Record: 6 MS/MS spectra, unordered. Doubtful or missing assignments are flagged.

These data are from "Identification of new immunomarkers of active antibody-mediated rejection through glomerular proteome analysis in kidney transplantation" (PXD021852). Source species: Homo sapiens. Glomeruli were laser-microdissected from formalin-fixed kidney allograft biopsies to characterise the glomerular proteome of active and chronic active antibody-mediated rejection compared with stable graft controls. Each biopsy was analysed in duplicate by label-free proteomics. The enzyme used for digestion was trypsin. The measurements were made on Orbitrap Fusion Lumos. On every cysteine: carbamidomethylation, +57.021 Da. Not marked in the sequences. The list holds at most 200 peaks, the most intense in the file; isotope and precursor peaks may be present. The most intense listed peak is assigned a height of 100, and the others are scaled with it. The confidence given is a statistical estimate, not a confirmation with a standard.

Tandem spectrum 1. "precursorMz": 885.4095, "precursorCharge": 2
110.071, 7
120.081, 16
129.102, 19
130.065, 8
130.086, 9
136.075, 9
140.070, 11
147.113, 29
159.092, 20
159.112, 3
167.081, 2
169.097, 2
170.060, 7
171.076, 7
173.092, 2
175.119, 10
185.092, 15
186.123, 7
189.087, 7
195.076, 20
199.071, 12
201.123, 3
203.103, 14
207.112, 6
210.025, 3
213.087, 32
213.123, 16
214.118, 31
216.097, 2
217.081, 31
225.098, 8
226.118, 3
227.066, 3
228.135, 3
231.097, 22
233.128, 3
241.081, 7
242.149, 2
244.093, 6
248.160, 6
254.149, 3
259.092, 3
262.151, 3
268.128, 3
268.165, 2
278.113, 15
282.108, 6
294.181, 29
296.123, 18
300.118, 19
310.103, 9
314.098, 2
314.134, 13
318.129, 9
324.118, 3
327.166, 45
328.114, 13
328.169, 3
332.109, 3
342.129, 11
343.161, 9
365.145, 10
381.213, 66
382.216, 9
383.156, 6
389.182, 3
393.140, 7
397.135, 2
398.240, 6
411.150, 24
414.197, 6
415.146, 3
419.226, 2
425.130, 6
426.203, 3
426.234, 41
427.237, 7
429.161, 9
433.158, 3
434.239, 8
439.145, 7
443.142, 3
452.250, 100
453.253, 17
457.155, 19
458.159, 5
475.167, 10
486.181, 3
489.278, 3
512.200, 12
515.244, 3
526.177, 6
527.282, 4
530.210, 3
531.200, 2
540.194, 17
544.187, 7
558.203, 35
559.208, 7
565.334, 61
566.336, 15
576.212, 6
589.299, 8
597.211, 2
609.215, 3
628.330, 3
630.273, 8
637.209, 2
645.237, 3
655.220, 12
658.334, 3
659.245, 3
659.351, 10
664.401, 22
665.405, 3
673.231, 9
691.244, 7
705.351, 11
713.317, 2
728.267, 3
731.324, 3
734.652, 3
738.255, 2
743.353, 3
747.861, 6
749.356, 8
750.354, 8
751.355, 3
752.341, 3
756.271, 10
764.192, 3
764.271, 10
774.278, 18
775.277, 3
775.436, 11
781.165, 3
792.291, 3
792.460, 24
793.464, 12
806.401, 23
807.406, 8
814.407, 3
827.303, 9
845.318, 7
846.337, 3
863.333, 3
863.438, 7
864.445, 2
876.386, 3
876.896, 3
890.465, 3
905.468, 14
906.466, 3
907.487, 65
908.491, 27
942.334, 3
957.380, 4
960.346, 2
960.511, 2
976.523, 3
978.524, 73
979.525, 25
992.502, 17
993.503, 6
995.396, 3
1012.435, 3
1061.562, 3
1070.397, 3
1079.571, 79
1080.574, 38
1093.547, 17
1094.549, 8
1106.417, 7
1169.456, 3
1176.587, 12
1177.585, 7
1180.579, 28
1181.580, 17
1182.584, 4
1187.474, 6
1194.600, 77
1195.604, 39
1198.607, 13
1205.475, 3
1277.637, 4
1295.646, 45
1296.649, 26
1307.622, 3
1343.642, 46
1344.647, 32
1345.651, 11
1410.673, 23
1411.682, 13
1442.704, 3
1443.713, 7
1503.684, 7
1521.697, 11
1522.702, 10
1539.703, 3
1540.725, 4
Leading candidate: ETT[+27.9949]DTDTADQVIASFK
Match confidence: probable, 90%
PTMs: formylation on T3
Error: +2.3 ppm
Matched intensity: 58%
Species: Homo sapiens
Peak labels: 452.250: y(4); 1079.571: y(10); 1194.600: y(11); 978.524: y(9); 381.213: y(3); 907.487: y(8); 565.334: y(5); 1295.646: y(12); 1195.604: y(11) 13C; 1080.574: y(10) 13C; 558.203: b(5)-H2O; 213.087: b(2)-H2O; 217.081: int DT; 147.113: y(1); 294.181: y(2); 908.491: y(8) 13C; 1296.649: y(12) 13C; 979.525: y(9) 13C; 792.460: y(7); 1410.673: y(13); 664.401: y(6); 231.097: b(2); 457.155: b(4)-H2O; 129.102: y(1)-H2O; 300.118: int TDT-H2O; 774.278: b(7)-H2O; 453.253: y(4) 13C; 120.081: Imm-F; 566.336: y(5) 13C; 203.103: a(2); 1411.682: y(13) 13C; 199.071: int DT-H2O; 1176.587: y(11)-H2O; 793.464: y(7) 13C; 1521.697: y(14)-H2O; 775.436: y(7)-NH3; 342.129: b(3)-H2O; 475.167: b(4); 1522.702: y(14)-H2O 13C; 318.129: int TDT; 382.216: y(3) 13C; 130.086: y(1)-NH3; 673.231: b(6)-H2O; 343.161: int DQV; 434.239: y(4)-H2O; 1177.585: y(11)-H2O 13C; 845.318: b(8)-H2O; 559.208: b(5)-H2O 13C; 189.087: int DT-CO; 1106.417: b(10); 691.244: b(6); 1187.474: b(11)-H2O; 576.212: b(5); 244.093: int DQ; 414.197: int ADQV; 458.159: b(4)-H2O 13C; 1277.637: y(12)-H2O; 775.277: b(7)-H2O 13C; 1061.562: y(10)-H2O; 1205.475: b(11); 665.405: y(6) 13C; 792.291: b(7); 1539.703: y(14); 433.158: int DTDT; 332.109: int DTD; 228.135: int QV; 890.465: y(8)-NH3; 863.333: b(8); 419.226: int IASF; 960.346: b(9)-H2O; 960.511: y(9)-H2O; 173.092: int TA; 314.098: int DTD-H2O; 216.097: int DQ-CO

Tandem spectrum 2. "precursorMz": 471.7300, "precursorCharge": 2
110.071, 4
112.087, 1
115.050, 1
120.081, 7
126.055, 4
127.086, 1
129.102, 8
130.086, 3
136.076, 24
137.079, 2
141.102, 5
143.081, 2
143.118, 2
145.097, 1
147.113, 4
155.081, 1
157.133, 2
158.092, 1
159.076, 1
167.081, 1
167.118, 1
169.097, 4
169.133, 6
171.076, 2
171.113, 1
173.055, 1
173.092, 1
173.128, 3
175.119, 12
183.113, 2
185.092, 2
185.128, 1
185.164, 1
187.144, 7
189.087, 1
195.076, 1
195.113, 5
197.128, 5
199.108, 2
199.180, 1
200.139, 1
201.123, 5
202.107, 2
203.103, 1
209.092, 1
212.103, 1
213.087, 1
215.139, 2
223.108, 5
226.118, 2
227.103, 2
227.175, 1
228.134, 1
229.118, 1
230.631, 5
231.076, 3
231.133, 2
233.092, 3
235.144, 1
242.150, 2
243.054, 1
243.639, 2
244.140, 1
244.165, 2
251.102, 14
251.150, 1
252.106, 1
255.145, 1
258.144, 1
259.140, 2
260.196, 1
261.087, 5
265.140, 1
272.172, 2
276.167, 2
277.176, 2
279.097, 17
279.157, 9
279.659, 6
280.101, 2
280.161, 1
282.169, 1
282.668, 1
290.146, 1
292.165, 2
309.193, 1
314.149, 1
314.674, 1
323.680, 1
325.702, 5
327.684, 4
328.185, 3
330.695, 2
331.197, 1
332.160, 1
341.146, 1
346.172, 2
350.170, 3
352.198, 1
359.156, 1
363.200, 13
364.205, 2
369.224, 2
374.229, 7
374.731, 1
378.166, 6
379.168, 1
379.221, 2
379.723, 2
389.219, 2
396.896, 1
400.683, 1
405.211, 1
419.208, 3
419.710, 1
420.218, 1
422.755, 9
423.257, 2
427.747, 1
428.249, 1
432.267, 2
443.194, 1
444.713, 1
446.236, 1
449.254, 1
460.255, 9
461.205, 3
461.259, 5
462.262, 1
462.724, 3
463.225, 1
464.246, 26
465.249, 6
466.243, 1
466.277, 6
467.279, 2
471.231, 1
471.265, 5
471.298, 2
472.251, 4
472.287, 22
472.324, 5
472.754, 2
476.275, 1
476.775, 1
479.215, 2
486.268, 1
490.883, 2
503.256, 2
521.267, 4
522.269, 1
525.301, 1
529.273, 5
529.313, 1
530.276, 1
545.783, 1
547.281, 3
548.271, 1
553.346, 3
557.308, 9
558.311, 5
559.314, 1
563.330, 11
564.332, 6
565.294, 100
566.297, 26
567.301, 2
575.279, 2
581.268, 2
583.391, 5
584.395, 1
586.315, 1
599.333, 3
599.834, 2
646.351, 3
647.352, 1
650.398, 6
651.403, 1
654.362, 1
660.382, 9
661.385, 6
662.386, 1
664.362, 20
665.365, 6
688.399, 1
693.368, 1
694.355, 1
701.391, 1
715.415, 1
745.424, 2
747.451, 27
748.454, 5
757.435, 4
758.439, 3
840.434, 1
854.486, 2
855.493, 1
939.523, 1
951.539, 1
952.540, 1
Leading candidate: [+27.9949]-SYVTTSTR
Match confidence: possible, 50%
Could also be: S[+27.9949]YVTTSTR [unlikely, 35%]
The peaks do not settle the modification site.
Species: Homo sapiens
Peak labels, taking the likeliest candidate: 565.294: y(5); 566.297: y(5) 13C; 464.246: y(4); 136.076: Imm-Y; 664.362: y(6); 279.097: b(2); 251.102: a(2); 363.200: y(3); 175.119: y(1); 378.166: b(3); 465.249: y(4) 13C; 665.365: y(6) 13C; 261.087: b(2)-H2O; 201.123: int VT; 350.170: a(3); 547.281: y(5)-H2O; 173.128: int VT-CO; 462.724: parent-H2O^2; 646.351: y(6)-H2O; 461.205: b(4)-H2O; 137.079: Imm-Y 13C; 171.076: int TS-H2O; 479.215: b(4); 276.167: y(2); 259.140: y(2)-NH3; 364.205: y(3) 13C; 567.301: y(5) 13C2; 346.172: y(3)-NH3; 280.101: b(2) 13C; 185.092: int TT-H2O; 183.113: int VT-H2O; 323.680: y(6)-H2O^2; 252.106: a(2) 13C; 548.271: y(5)-NH3; 647.352: y(6)-H2O 13C; 463.225: parent-H2O^2 13C; 158.092: y(1)-NH3; 405.211: y(7)-H2O^2; 446.236: y(4)-H2O; 189.087: int TS; 379.168: b(3) 13C; 112.087: Imm-R-NH3; 203.103: int TT

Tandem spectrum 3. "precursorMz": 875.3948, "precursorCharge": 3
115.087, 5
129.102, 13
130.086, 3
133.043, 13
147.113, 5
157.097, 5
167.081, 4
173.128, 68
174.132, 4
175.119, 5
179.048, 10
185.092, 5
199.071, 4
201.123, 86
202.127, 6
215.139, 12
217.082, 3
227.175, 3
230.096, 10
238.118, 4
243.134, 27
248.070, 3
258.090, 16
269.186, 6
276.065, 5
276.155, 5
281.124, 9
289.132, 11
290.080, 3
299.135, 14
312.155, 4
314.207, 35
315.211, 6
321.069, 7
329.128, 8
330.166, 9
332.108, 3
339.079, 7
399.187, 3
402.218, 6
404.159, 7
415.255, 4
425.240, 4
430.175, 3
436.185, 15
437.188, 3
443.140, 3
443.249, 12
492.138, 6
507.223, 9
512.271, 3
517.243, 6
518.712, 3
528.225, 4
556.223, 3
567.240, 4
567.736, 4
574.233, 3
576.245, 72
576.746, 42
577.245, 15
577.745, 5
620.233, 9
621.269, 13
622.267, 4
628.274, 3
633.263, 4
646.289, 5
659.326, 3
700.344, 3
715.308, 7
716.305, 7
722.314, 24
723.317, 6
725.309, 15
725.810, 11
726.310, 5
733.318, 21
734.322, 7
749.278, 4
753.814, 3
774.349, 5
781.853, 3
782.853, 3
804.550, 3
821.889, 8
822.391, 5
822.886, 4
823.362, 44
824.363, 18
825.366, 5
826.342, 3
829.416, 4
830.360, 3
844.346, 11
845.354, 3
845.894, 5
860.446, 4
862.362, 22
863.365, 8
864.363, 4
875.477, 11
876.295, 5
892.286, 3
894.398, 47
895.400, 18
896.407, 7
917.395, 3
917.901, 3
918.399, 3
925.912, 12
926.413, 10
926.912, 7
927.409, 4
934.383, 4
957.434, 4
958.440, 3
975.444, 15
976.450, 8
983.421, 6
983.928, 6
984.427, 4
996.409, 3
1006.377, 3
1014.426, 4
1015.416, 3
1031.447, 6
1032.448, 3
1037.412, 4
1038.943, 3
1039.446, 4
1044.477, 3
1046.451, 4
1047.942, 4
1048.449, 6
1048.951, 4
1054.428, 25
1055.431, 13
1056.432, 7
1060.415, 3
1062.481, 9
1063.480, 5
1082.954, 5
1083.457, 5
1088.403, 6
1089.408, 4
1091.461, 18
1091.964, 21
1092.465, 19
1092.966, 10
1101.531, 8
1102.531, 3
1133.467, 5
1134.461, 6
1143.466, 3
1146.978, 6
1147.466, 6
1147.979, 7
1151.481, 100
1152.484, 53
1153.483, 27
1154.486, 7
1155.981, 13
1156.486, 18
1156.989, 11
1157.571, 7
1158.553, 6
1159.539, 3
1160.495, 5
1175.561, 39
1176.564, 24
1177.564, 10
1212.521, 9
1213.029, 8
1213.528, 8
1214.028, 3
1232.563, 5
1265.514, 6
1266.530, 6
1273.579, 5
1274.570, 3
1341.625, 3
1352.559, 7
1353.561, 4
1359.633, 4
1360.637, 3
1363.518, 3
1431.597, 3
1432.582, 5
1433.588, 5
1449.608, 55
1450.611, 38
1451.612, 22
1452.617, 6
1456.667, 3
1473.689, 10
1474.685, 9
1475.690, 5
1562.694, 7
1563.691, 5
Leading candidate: not identified

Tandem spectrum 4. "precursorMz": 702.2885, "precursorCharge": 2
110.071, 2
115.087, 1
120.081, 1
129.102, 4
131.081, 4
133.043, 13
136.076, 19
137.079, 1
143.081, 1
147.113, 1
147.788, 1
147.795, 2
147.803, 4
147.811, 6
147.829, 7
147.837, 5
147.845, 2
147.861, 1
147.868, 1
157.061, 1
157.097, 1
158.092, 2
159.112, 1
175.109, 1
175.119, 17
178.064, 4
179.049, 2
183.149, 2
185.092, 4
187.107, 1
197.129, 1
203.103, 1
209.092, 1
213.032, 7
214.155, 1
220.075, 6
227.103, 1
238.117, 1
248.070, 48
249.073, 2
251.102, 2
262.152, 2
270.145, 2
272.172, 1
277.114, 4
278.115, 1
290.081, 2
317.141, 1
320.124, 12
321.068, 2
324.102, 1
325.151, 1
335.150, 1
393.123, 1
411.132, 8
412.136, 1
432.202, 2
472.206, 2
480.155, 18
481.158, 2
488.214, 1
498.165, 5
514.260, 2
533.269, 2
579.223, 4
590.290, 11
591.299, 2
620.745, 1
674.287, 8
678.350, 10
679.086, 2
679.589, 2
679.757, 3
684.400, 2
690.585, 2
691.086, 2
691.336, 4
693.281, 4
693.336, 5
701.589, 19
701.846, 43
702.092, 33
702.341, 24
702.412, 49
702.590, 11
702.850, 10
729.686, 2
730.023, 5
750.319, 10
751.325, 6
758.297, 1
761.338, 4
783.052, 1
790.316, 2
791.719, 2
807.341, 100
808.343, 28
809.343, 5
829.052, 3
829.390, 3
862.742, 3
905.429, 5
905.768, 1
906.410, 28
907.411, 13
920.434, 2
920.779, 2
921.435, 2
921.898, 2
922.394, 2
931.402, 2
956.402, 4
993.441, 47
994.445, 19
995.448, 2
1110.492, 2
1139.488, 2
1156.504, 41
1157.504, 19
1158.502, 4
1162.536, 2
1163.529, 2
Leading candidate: SCYSVGCGS[+27.9949]SGVR
Match confidence: possible, 45%
Could also be: SCYSVGCGSS[+27.9949]GVR [possible, 45%]
The peaks do not settle the modification site.
Species: Homo sapiens
Peak labels, taking the likeliest candidate: 807.341: y(8); 248.070: b(2); 993.441: y(10); 1156.504: y(11); 808.343: y(8) 13C; 906.410: y(9); 136.076: Imm-Y; 1157.504: y(11) 13C; 994.445: y(10) 13C; 480.155: b(4)-H2O; 175.119: y(1); 133.043: Imm-C(cam); 907.411: y(9) 13C; 590.290: y(6); 750.319: y(7); 411.132: b(3); 220.075: a(2); 751.325: y(7) 13C; 809.343: y(8) 13C2; 498.165: b(4); 129.102: int VG-CO; 1158.502: y(11) 13C2; 693.281: parent-H2O^2; 579.223: b(5)-H2O; 995.448: y(10) 13C2; 158.092: y(1)-NH3; 251.102: int YS; 481.158: b(4)-H2O 13C; 790.316: y(8)-NH3; 249.073: b(2) 13C; 533.269: y(5); 1139.488: y(11)-NH3; 591.299: y(6) 13C; 412.136: b(3) 13C; 324.102: int CY; 393.123: b(3)-H2O; 157.097: int VG; 488.214: y(10)-H2O^2; 159.112: int SV-CO; 187.107: int SV; 137.079: Imm-Y 13C

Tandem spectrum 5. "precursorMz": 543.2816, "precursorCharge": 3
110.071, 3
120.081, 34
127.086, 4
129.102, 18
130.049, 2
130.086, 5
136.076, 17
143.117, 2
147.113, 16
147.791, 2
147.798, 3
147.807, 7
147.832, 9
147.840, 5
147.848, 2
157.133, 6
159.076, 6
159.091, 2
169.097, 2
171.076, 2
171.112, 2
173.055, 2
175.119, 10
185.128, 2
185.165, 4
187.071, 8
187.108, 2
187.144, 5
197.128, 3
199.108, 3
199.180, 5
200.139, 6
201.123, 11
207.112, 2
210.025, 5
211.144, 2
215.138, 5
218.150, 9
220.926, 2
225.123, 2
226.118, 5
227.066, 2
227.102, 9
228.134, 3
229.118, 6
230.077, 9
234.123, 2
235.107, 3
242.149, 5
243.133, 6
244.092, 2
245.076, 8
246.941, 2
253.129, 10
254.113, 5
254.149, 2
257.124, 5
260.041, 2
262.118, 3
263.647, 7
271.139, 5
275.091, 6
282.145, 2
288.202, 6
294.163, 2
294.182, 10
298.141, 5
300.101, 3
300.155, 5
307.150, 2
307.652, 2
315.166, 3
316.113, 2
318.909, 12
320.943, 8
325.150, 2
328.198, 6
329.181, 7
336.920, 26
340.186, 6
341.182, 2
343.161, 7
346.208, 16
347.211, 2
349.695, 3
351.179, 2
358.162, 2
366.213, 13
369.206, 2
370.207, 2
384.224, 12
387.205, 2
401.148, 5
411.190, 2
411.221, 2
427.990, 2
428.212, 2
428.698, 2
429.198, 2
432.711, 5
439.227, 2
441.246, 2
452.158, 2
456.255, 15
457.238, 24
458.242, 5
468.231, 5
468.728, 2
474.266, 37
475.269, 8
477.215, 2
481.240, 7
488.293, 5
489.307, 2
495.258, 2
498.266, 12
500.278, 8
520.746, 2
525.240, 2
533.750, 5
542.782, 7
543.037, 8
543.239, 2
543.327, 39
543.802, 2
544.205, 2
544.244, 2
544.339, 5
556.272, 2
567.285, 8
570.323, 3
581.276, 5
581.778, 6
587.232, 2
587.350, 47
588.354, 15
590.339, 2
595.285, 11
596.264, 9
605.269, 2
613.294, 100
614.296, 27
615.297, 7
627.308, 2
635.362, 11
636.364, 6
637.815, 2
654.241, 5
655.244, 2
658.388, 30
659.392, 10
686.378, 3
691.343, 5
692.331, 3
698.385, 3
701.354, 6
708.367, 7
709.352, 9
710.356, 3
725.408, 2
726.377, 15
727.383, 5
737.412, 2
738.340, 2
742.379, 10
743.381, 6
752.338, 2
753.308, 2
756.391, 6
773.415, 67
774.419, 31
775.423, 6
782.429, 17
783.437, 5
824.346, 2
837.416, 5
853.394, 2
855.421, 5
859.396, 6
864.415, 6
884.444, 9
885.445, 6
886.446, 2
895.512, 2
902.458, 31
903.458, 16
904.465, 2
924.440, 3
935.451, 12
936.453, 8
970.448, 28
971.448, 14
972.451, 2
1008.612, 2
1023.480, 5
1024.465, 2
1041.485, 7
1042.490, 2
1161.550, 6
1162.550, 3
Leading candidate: [+27.9949]-NKLNDLEDALQQAK
Match confidence: probable, 90%
PTMs: formylation on the N-terminus
Error: +1.0 ppm
Matched intensity: 63%
Species: Homo sapiens
Peak labels: 613.294: b(5); 773.415: y(7); 587.350: y(5); 474.266: y(4); 774.419: y(7) 13C; 902.458: y(8); 658.388: y(6); 970.448: b(8); 614.296: b(5) 13C; 457.238: y(4)-NH3; 129.102: y(1)-H2O; 136.076: b(2)^2; 147.113: y(1); 346.208: y(3); 903.458: y(8) 13C; 726.377: b(6); 588.354: y(5) 13C; 456.255: y(4)-H2O; 971.448: b(8) 13C; 366.213: b(3)-H2O; 498.266: b(4); 384.224: b(3); 595.285: b(5)-H2O; 201.123: y(2)-NH3; 253.129: b(2)-H2O; 659.392: y(6) 13C; 294.182: y(5)^2; 230.077: int ND; 709.352: b(6)-NH3; 596.264: b(5)-NH3; 218.150: y(2); 884.444: y(8)-H2O; 187.071: int DA; 245.076: int ED; 475.269: y(4) 13C; 329.181: y(3)-NH3; 481.240: b(4)-NH3; 708.367: b(6)-H2O; 615.297: b(5) 13C2; 343.161: int LND; 1041.485: b(9); 243.133: int LE; 159.076: int DA-CO; 756.391: y(7)-NH3; 775.423: y(7) 13C2; 200.139: y(2)-H2O; 157.133: int AL-CO; 885.445: y(8)-H2O 13C; 229.118: int DL; 328.198: y(3)-H2O; 300.155: int DAL; 727.383: b(6) 13C; 130.086: y(1)-NH3; 855.421: b(7); 254.113: b(2)-NH3; 257.124: int QQ; 298.141: b(5)-H2O^2; 1023.480: b(9)-H2O; 837.416: b(7)-H2O; 271.139: b(2); 215.138: int LE-CO; 458.242: y(4)-NH3 13C; 242.149: int LQ; 570.323: y(5)-NH3; 710.356: b(6)-NH3 13C; 698.385: a(6); 228.134: int LN; 185.128: int AL; 307.150: b(5)^2; 347.211: y(3) 13C; 358.162: int DLE; 972.451: b(8) 13C2; 886.446: y(8)-H2O 13C2; 227.066: int ED-H2O; 225.123: int LE-H2O; 477.215: b(8)-NH3^2; 370.207: int LQQ; 1024.465: b(9)-NH3; 1042.490: b(9) 13C; 428.212: b(7)^2; 904.465: y(8) 13C2; 429.198: int LEDA; 441.246: int ALQQ; 316.113: int EDA; 307.652: b(5)^2 13C

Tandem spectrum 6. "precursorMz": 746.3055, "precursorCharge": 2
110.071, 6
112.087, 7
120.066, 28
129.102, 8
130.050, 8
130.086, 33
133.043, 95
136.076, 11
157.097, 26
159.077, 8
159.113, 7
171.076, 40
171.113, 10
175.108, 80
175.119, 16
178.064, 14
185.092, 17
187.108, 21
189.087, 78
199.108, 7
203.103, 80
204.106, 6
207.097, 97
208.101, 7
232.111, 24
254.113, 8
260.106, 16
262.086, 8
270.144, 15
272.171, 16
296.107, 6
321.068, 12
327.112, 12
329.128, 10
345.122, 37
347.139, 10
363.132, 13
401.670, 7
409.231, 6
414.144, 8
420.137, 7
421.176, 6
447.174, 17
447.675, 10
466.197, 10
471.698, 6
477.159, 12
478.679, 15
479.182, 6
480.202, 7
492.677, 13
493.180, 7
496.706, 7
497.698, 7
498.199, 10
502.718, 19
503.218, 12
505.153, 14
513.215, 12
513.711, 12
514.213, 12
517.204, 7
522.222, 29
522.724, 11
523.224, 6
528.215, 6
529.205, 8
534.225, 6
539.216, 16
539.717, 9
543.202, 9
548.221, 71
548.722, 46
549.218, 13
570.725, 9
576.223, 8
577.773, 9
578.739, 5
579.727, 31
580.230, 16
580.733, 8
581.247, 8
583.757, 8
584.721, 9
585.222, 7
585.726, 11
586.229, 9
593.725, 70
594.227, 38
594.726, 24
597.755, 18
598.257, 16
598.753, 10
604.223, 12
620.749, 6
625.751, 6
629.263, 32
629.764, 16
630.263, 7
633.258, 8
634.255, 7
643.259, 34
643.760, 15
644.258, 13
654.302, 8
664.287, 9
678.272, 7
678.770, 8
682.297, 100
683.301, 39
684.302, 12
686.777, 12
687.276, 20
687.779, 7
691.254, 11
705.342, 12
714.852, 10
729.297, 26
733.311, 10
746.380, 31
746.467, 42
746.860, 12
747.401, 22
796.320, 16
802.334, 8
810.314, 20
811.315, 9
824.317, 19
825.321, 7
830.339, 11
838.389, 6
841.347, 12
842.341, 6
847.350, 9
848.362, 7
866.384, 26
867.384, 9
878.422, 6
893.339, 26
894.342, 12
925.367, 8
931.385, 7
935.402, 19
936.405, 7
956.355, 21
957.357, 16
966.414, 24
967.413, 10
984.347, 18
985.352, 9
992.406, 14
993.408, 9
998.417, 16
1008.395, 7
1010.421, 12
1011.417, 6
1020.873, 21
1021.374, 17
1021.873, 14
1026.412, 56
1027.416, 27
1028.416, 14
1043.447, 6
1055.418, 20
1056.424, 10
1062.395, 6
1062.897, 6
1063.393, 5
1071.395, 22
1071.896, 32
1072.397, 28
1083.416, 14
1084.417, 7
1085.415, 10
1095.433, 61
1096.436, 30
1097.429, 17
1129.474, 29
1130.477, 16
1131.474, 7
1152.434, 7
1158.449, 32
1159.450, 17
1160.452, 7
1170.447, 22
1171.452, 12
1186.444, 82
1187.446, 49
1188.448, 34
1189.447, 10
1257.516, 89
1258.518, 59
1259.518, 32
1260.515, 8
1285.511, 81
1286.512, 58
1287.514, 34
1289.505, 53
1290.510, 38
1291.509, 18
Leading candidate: TTCYRPSCCVST
Match confidence: confident, 99%
PTMs: only the fixed ones
Error: +0.8 ppm
Matched intensity: 56%
Species: Homo sapiens
Peptide ends: one end was not made by the enzyme
Peak labels: 682.297: b(5); 207.097: y(2); 133.043: Imm-C(cam); 1257.516: a(10); 1186.444: b(9); 1285.511: b(10); 175.108: a(2); 203.103: b(2); 189.087: y(2)-H2O; 593.725: b(9)^2; 1258.518: a(10) 13C; 1286.512: b(10) 13C; 1026.412: b(8); 1289.505: y(10); 1187.446: b(9) 13C; 683.301: b(5) 13C; 1290.510: y(10) 13C; 594.227: b(9)^2 13C; 345.122: b(3)-H2O; 1188.448: b(9) 13C2; 643.259: b(10)^2; 1287.514: b(10) 13C2; 1158.449: a(9); 1259.518: a(10) 13C2; 1129.474: y(9); 120.066: y(1); 1027.416: b(8) 13C; 866.384: b(7); 966.414: y(8); 232.111: int CV-CO; 594.726: b(9)^2 13C2; 187.108: int VS; 687.276: b(11)^2 13C; 810.314: y(7); 1291.509: y(10) 13C2; 185.092: b(2)-H2O; 1159.450: a(9) 13C; 1130.477: y(9) 13C; 998.417: a(8); 260.106: int CV; 643.760: b(10)^2 13C; 505.153: int PSCC; 1028.416: b(8) 13C2; 644.258: b(10)^2 13C2; 363.132: b(3); 686.777: b(11)^2; 513.711: b(8)^2; 514.213: b(8)^2 13C; 604.223: int PSCCV; 321.068: int CC; 684.302: b(5) 13C2; 136.076: Imm-Y; 691.254: int PSCCVS; 329.128: int CVS-H2O; 1189.447: b(9) 13C3; 466.197: y(4); 347.139: int CVS; 967.413: y(8) 13C; 867.384: b(7) 13C; 584.721: b(9)-H2O^2; 811.315: y(7) 13C; 664.287: b(5)-H2O; 581.247: int TCYR; 654.302: a(5); 262.086: int TC; 1260.515: a(10) 13C3; 585.222: b(9)-H2O^2 13C; 420.137: int CCV; 1160.452: a(9) 13C2; 208.101: y(2) 13C; 159.113: int VS-CO; 1131.474: y(9) 13C2; 480.202: int CYR; 1008.395: b(8)-H2O; 687.779: b(11)^2 13C2; 112.087: Imm-R-NH3; 838.389: a(7); 204.106: b(2) 13C